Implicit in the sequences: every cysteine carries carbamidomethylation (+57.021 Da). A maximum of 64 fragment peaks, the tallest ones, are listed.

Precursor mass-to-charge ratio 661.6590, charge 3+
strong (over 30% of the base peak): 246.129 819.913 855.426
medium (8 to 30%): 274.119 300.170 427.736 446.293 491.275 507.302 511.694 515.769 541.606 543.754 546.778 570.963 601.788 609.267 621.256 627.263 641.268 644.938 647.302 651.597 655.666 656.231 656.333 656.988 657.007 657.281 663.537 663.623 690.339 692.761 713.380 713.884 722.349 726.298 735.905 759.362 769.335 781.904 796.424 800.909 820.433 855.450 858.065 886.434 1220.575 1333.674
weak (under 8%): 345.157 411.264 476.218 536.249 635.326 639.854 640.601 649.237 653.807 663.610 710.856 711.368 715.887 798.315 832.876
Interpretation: none found

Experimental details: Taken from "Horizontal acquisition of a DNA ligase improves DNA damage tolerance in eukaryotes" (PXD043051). Sample species: Adineta vaga. Sample details: material: whole animal soluble protein extract. Peptides were produced with trypsin as the protease. The instrument was timsTOF Pro.